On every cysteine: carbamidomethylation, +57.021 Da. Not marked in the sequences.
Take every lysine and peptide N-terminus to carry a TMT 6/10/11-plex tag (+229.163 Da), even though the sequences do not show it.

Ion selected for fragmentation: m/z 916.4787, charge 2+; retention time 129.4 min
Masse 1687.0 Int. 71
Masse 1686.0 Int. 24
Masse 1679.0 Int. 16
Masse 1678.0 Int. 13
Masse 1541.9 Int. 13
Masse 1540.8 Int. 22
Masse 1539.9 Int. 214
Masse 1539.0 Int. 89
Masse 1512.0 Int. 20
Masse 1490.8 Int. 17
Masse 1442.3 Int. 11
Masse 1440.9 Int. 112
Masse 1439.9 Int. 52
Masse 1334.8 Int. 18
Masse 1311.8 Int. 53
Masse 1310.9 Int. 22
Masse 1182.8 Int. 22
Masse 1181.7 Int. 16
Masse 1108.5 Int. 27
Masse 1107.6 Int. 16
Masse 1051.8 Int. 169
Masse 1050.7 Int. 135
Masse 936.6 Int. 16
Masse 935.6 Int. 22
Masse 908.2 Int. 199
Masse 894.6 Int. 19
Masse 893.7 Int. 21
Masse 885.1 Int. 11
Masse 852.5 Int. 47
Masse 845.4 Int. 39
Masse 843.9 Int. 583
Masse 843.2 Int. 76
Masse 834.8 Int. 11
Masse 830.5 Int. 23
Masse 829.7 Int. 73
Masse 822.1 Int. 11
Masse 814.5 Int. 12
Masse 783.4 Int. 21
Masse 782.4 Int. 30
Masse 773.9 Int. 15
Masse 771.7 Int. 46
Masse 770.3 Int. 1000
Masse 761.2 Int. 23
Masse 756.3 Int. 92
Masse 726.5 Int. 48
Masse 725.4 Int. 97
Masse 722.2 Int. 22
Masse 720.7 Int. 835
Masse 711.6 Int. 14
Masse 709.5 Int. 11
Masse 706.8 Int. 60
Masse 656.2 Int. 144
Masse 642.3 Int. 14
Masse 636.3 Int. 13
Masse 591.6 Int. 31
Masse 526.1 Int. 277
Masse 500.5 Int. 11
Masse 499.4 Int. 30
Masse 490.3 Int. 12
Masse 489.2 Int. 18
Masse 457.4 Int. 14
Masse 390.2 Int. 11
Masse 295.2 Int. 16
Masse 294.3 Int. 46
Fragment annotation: 294.3 [y2 +FQ]; 782.4 [y6]; 499.4 [b2 +LR]; 725.4 [b4 +PE]; 935.6 [b6 +PL]; 1050.7 [b7 +D]; 526.1 [b7^2]; 1181.7 [b8 +M]; 591.6 [b8^2]; 1310.9 [b9 +E]; 656.2 [b9^2]; 1439.9 [b10 +E]; 720.7 [b10^2]; 1539.0 [b11 +V]; 770.3 [b11^2]; 1686.0 [b12 +F]; 843.9 [b12^2]; 500.5 [b2 13C]; 726.5 [b4 13C]; 936.6 [b6 13C]
Best hit: LRPEPLDMEEVFQ [0.99]
Modifications: only the fixed ones; Elemental formula: C79[13C]4H131N18[15N]O25S; Explained intensity: 67%; Bonds covered: 9 of 12; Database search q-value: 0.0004

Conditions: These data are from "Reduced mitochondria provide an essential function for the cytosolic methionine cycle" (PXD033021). Taxon: Paratrimastix pyriformis. Sample details: material: cells; tmt channels: differential centrifugation subcellular fractions (LOPIT). Proteins were cut into peptides with trypsin. Acquisition: CID on Orbitrap Fusion. Fragments were measured at unit resolution, so match them within 0.5 m/z.